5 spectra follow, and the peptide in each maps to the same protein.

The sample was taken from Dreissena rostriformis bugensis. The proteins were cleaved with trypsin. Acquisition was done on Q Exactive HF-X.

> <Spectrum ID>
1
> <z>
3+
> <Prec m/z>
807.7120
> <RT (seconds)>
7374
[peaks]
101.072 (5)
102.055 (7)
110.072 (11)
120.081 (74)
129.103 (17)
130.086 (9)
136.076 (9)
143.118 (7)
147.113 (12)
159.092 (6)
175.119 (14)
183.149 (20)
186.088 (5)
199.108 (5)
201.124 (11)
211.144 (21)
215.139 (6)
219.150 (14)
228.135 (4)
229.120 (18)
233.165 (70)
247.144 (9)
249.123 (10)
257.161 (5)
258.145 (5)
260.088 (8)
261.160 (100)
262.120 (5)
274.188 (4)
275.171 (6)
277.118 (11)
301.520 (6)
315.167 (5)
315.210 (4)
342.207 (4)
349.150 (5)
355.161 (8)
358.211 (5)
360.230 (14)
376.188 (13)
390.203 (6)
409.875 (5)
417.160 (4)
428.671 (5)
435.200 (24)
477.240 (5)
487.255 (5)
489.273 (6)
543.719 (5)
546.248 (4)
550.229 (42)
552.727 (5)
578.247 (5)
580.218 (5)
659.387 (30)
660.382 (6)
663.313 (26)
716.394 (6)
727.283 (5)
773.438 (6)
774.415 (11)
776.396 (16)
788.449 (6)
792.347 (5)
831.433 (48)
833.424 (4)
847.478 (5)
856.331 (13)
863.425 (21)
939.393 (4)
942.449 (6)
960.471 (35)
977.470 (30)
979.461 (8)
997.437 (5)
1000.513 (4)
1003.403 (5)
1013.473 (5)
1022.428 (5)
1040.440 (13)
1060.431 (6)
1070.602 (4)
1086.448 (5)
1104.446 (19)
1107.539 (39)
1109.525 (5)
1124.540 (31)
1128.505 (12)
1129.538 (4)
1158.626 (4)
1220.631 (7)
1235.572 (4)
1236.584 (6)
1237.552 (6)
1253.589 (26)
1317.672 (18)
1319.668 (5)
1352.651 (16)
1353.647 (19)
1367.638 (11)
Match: M(+15.99)RM(+15.99)EFEFTPLFEGDGSQLVR (very strong, 99%)
Peak labels: 175.12 is y1 +R; 274.19 is y2 +V; 659.39 is y6; 774.42 is y7 +D; 831.43 is y8 +G; 960.47 is y9 +E; 1107.54 is y10 +F; 1220.63 is y11 +L; 1317.67 is y12 +P; 580.22 is b4; 727.28 is b5 +F; 856.33 is b6 +E; 428.67 is b6++; 1003.40 is b7 +F; 1104.45 is b8 +T; 552.73 is b8++; 257.16 is y2-NH3; 942.45 is y9-H2O; 977.47 is y17-NH3++; 1086.45 is b8-H2O; 543.72 is b8-H2O++; 260.09 is internal-DGS; 358.21 is internal-PLF; 390.20 is internal-LFE; 487.26 is internal-PLFE; 101.07 is immonium Q; 102.06 is immonium E; 120.08 is immonium F
Likely also present: IFVEFNSLIDC(+57.02)QK, charge 2, m/z 806.90; its peaks: 147.11 is y1; 261.16 is b2; 275.17 is y2; 360.23 is b3; 435.20 is y3; 489.27 is b4; 550.23 is y4; 663.31 is y5; 776.40 is y6; 863.43 is y7; 1124.54 is y9; 1253.59 is y10; 1352.65 is y11

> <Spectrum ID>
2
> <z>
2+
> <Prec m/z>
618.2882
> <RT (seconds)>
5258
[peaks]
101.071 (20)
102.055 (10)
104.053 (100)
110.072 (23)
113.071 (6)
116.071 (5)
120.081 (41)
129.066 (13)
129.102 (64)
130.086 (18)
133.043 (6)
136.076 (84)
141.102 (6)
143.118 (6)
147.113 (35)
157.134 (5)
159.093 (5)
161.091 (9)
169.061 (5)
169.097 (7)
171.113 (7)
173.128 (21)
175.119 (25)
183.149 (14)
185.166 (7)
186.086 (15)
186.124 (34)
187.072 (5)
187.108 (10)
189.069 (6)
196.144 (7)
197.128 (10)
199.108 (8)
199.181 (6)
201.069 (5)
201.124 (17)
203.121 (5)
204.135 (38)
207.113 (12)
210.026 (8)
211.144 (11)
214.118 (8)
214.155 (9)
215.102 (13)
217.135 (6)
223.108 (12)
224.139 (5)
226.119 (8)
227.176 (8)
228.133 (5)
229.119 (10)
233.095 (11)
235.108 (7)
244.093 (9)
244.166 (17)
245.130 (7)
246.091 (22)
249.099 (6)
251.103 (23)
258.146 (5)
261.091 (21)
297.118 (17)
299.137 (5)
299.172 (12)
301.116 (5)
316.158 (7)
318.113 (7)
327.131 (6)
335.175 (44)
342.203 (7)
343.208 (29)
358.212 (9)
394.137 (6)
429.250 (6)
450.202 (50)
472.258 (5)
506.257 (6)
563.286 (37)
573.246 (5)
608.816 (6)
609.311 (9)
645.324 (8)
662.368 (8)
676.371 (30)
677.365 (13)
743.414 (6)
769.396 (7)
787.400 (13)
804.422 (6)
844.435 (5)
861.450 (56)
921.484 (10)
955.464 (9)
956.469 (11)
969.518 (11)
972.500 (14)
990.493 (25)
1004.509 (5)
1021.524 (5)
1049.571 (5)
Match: GGMEGQLLDMGK (very strong, 99%)
Peak labels: 147.11 is y1 +K; 204.14 is y2 +G; 335.18 is y3 +M; 450.20 is y4 +D; 563.29 is y5 +L; 676.37 is y6 +L; 804.42 is y7 +Q; 861.45 is y8 +G; 990.49 is y9 +E; 246.09 is b3 +GGM; 129.10 is y1-H2O; 130.09 is y1-NH3; 186.12 is y2-H2O; 187.11 is y2-NH3; 787.40 is y7-NH3; 299.17 is internal-GQL; 318.11 is internal-GME; 342.20 is internal-LLD; 101.07 is immonium Q; 102.06 is immonium E; 104.05 is immonium M

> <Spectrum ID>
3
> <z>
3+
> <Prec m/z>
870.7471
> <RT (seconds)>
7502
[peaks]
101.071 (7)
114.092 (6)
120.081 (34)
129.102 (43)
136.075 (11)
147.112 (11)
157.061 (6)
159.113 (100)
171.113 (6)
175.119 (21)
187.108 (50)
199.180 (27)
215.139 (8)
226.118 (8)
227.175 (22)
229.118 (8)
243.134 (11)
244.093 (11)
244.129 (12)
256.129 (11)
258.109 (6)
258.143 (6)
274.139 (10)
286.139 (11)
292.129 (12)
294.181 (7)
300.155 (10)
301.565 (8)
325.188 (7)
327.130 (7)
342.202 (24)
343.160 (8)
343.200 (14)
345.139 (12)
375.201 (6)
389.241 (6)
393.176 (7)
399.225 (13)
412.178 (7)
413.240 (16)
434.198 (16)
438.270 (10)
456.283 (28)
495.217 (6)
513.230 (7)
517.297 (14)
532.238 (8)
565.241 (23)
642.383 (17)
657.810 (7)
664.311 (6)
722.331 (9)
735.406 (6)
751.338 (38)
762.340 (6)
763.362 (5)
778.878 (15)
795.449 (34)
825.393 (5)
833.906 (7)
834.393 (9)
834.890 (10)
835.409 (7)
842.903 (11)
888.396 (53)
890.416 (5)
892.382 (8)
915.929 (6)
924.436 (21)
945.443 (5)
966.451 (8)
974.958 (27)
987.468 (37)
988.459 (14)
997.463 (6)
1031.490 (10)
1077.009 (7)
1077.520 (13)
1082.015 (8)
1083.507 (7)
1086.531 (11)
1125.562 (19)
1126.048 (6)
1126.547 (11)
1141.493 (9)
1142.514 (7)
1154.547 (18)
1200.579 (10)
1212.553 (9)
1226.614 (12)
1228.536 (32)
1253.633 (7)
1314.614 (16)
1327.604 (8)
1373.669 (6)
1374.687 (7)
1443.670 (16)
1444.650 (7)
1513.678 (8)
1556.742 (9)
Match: SVSSSTLTYQLENNVVHSVMGSDR (strong, 90%)
Peak labels: 175.12 is y1 +R; 434.20 is y4 +GSD; 565.24 is y5 +M; 664.31 is y6 +V; 751.34 is y7 +S; 888.40 is y8 +H; 987.47 is y9 +V; 1086.53 is y10 +V; 1200.58 is y11 +N; 1314.61 is y12 +N; 657.81 is y12++; 1443.67 is y13 +E; 722.33 is y13++; 1556.74 is y14 +L; 778.88 is y14++; 842.90 is y15++ +Q; 924.44 is y16++ +Y; 974.96 is y17++ +T; 1031.49 is y18++ +L; 1082.02 is y19++ +T; 1125.56 is y20++ +S; 1212.55 is y22++ +SS; 187.11 is b2 +SV; 274.14 is b3 +S; 833.91 is y15-H2O++; 834.39 is y15-NH3++; 915.93 is y16-NH3++; 966.45 is y17-NH3++; 256.13 is b3-H2O; 343.16 is b4-H2O; 159.11 is a2; 215.14 is internal-TL; 243.13 is internal-LE; 244.09 is internal-EN; 292.13 is internal-YQ; 393.18 is internal-TYQ; 101.07 is immonium Q; 136.08 is immonium Y; 834.89 is y15-NH3++ isotope

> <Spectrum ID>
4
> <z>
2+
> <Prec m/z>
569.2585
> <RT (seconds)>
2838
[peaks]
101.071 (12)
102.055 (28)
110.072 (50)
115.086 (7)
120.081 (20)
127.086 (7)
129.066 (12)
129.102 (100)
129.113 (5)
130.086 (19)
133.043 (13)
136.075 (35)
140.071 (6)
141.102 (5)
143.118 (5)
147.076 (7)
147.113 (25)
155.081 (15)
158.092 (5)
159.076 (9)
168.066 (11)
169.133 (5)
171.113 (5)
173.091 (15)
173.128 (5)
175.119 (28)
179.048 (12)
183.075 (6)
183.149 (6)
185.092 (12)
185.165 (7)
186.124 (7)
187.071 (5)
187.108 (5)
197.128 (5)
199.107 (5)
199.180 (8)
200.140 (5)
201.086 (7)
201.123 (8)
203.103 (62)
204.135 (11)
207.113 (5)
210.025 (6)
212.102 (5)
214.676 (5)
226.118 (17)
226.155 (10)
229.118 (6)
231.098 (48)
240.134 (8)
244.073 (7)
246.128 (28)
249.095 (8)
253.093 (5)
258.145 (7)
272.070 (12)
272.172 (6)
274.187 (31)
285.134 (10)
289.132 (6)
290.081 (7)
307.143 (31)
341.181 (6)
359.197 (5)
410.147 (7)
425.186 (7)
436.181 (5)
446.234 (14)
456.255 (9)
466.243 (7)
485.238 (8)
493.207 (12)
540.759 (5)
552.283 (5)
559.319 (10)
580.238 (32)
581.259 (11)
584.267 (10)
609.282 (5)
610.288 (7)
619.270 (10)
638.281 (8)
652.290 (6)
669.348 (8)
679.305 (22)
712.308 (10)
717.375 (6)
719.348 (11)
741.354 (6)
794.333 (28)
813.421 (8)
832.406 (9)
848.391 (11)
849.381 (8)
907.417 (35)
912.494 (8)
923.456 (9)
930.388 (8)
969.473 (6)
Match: TELDVSGEC(+57.02)K (very strong, 99%)
Peak labels: 147.11 is y1 +K; 307.14 is y2 +C(+57.02); 436.18 is y3 +E; 493.21 is y4 +G; 580.24 is y5 +S; 679.31 is y6 +V; 794.33 is y7 +D; 907.42 is y8 +L; 231.10 is b2 +TE; 129.10 is y1-H2O; 130.09 is y1-NH3; 289.13 is y2-H2O; 203.10 is a2; 102.06 is immonium E; 133.04 is immonium C(cam)

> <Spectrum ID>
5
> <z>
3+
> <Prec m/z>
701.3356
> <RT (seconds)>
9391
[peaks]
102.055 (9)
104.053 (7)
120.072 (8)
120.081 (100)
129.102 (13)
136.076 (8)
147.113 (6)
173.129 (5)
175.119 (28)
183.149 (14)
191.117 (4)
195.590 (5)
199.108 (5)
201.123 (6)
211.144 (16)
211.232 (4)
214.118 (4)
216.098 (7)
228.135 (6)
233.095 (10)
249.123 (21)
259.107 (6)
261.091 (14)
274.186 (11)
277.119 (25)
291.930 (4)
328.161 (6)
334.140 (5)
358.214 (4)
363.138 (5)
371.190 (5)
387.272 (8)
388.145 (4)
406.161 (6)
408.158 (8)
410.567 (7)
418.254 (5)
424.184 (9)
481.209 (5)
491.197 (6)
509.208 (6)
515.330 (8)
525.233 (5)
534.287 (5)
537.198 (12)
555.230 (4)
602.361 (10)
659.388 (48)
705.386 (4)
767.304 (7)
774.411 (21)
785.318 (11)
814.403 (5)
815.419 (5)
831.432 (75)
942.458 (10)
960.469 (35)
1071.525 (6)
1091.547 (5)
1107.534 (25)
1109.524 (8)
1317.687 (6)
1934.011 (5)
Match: MEFEFTPLFEGDGSQLVR (very strong, 99%)
Peak labels: 175.12 is y1 +R; 274.19 is y2 +V; 387.27 is y3 +L; 515.33 is y4 +Q; 602.36 is y5 +S; 659.39 is y6 +G; 774.41 is y7 +D; 831.43 is y8 +G; 960.47 is y9 +E; 1107.53 is y10 +F; 1317.69 is y12 +PL; 261.09 is b2 +ME; 408.16 is b3 +F; 537.20 is b4 +E; 785.32 is b6 +FT; 814.40 is y8-NH3; 942.46 is y9-H2O; 767.30 is b6-H2O; 233.10 is a2; 509.21 is a4; 183.15 is internal-PL-CO; 199.11 is internal-TP; 211.14 is internal-PL; 216.10 is internal-SQ; 249.12 is internal-FT; 259.11 is internal-EF-H2O; 277.12 is internal-EF; 334.14 is internal-FEG; 358.21 is internal-PLF; 388.15 is internal-DGSQ; 406.16 is internal-EFE; 424.18 is internal-FEF; 525.23 is internal-FEFT; 102.06 is immonium E; 104.05 is immonium M; 120.08 is immonium F

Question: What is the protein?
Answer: Vitellogenin domain-containing protein (DPMN_026668, A0A9D4LTV2, Dreissena polymorpha).

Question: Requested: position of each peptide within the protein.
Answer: MRMEFEFTPLFEGDGSQLVR (62-81), MEFEFTPLFEGDGSQLVR (64-81), GGMEGQLLDMGK (95-106), TELDVSGECK (152-161), SVSSSTLTYQLENNVVHSVMGSDR (198-221).

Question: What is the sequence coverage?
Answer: 66/886 residues (7%).